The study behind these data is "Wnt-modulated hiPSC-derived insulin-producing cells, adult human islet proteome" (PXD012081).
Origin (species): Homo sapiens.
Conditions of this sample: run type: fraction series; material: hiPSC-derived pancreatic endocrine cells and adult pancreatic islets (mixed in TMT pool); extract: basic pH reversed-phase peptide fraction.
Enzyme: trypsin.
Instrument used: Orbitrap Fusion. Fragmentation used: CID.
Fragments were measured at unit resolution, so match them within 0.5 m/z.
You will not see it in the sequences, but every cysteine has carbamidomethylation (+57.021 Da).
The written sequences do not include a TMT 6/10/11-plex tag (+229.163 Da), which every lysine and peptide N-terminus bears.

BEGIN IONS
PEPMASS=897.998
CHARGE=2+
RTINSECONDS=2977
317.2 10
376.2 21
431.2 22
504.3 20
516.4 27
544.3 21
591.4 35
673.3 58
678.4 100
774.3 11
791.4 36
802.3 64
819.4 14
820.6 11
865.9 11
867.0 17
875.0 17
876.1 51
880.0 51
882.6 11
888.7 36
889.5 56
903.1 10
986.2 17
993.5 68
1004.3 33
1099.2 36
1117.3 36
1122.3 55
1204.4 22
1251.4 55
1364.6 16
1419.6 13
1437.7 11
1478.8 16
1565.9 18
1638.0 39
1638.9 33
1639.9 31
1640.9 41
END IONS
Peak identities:
ion	m/z
b1+	317.2
y1+	376.2
b2+	431.2
y2+	504.3
a3+	516.4
b3+	544.3
y3+	591.4
b4+	673.3
y4+	678.4
a5+ or y5-NH3+	774.3
y5+	791.4
b5+	802.3
precursor-H2O++	888.7
b7-H2O+	986.2
y7+	993.5
b7+	1004.3
b8+	1117.3
y8+	1122.3
b9+	1204.4
y9+	1251.4
y10+	1364.6
b11+	1419.6
y11+	1478.8
Leading candidate: SNIEETTISSQK
Assignment confidence: 0.99
Other possibilities: n/a
PTMs: only the fixed ones; Molecular formula: C70[13C]8H133N17[15N]2O28; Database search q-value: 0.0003; Protein match: Alpha-internexin (INA, Q16352); Residues: 487-498; Organism: Homo sapiens; Residues the ladder does not order: none